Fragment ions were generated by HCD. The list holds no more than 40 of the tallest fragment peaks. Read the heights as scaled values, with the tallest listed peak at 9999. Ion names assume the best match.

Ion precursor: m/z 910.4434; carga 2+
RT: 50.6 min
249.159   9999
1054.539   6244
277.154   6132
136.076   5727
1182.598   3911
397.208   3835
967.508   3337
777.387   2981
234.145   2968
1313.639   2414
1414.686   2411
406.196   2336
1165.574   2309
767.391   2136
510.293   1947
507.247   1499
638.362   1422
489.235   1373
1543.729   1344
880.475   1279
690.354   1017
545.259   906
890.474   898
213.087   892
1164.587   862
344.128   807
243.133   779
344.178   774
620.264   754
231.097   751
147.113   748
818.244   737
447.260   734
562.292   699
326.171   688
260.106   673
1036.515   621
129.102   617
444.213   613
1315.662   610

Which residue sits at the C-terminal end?
Lysine [K].

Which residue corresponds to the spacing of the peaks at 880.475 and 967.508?
The spacing comes out at 87.033. That corresponds to serine (S), residue mass 87.032.

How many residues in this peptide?
15 residues long.

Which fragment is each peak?
147.113 [y1] | 234.145 [y2] | 397.208 [y3] | 510.293 [y4] | 767.391 [y6] | 880.475 [y7] | 967.508 [y8] | 1054.539 [y9] | 1182.598 [y10] | 1313.639 [y11] | 1414.686 [y12] | 1543.729 [y13] | 277.154 [b2] | 406.196 [b3] | 507.247 [b4] | 129.102 [y1-H2O] | 1164.587 [y10-H2O] | 1165.574 [y10-NH3] | 489.235 [b4-H2O] | 249.159 [a2] | 213.087 [internal-ET-H2O] | 231.097 [internal-ET] | 243.133 [internal-LE] | 260.106 [internal-MQ] | 326.171 [internal-LET-H2O] | 344.178 [internal-LET] | 136.076 [immonium Y]

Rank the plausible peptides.
1) YLETMQSSLEQLYSK 99%

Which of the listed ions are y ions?
y1, y2, y3, y4, y6, y7, y8, y9, y10, y11, y12 and y13.

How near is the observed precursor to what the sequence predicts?
Theoretical m/z 910.4428; mass error +0.7 ppm.

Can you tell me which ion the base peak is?
m/z: 249.159 | Ion: a2 | Description: the first 2 residues (YL), charge 1+, minus CO

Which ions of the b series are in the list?
b2, b3 and b4.